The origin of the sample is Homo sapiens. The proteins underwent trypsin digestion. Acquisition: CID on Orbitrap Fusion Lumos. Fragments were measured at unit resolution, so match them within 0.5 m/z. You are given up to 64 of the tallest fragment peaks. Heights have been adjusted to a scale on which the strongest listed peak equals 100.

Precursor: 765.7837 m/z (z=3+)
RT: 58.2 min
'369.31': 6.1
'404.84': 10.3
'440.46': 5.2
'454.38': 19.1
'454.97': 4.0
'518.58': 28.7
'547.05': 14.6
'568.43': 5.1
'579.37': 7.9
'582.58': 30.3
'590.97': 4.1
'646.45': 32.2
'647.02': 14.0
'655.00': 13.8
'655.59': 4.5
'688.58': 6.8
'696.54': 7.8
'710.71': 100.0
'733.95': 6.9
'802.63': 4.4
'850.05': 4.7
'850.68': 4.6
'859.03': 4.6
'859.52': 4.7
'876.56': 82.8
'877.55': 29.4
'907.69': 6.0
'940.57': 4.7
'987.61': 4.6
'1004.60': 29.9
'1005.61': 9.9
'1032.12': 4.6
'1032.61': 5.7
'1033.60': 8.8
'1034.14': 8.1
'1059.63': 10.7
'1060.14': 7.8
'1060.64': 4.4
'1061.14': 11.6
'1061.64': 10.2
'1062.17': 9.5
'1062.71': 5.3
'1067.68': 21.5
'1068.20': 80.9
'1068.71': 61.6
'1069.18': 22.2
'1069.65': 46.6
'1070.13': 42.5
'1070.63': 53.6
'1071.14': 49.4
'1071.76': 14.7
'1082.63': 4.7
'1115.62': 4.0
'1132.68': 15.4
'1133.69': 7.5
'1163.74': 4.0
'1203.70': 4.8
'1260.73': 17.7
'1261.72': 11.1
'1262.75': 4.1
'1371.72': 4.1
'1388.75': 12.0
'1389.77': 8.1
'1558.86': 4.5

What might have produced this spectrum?
(tmtpro)-K(tmtpro)AVQGAQQPSLYQIR
Estimated confidence: firm, 99%

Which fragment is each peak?
369.31: b1^2; 404.84: b2^2; 454.38: b3^2; 518.58: b4^2; 547.05: b5^2; 579.37: y4; 582.58: b6^2; 646.45: b7^2; 710.71: b8^2; 802.63: b10^2; 850.05: b11-H2O^2; 859.03: b11^2; 876.56: y7; 877.55: y7 isotope; 907.69: b3; 940.57: b12^2; 987.61: y8-NH3; 1004.60: y8 or b13^2; 1061.14: b14^2; 1115.62: y9-NH3; 1132.68: y9; 1133.69: y9 isotope; 1163.74: b6; 1203.70: y10; 1260.73: y11; 1261.72: y11 isotope; 1371.72: y12-NH3; 1388.75: y12; 1389.77: y12 isotope; 1558.86: y14

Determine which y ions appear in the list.
y4, y7, y9, y10, y11, y12 and y14.

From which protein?
Protein flightless-1 homolog (FLII, Q13045), residues 1046 to 1060.

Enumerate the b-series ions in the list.
b1, b2, b3, b4, b5, b6, b7, b8, b10, b11, b12 and b14.

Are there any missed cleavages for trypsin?
After K1; 1 in total.